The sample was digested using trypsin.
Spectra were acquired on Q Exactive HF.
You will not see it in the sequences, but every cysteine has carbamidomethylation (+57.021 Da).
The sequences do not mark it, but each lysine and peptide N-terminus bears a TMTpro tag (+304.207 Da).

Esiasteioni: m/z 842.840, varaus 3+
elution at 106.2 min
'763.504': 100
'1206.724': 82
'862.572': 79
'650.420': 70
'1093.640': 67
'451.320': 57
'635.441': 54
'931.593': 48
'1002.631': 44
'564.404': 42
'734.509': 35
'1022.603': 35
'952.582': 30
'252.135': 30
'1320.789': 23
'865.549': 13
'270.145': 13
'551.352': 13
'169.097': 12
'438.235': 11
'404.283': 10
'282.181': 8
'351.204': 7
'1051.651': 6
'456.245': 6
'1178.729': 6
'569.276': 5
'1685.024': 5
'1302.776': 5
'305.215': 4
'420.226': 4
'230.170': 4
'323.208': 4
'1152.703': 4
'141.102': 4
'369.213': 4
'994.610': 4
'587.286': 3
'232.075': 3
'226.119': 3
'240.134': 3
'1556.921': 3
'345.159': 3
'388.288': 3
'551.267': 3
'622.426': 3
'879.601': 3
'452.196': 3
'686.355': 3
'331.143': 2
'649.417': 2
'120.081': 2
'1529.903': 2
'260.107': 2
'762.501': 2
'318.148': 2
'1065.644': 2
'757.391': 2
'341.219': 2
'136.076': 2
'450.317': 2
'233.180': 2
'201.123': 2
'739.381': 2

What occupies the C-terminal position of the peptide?
It is lysine (K).

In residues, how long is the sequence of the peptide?
Residue count: 18.

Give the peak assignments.
  120.081 imm F
  141.102 internal PA-CO
  169.097 internal PA
  201.123 internal TV
  232.075 internal CA
  252.135 internal PAT-H2O
  260.107 internal VC
  270.145 internal PAT
  282.181 internal ALP
  305.215 intact tag
  318.148 internal VSM
  331.143 internal VCA
  345.159 internal CAL
  369.213 internal PATV
  404.283 b1
  451.320 y1
  456.245 internal PATVS
  551.352 b2
  564.404 y2
  587.286 internal PATVSM
  622.426 a3
  635.441 y3
  650.420 b3
  734.509 y4
  763.504 b4
  862.572 b5
  865.549 y5
  952.582 y6
  994.610 a6
  1022.603 b6
  1051.651 y7
  1065.644 a7
  1093.640 b7
  1152.703 y8
  1178.729 a8
  1206.724 b8
  1302.776 y10-H2O
  1320.789 y10
  1556.921 b12-H2O

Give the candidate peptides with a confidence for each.
VFVIVCALPATVSMVALK (confidence 99%)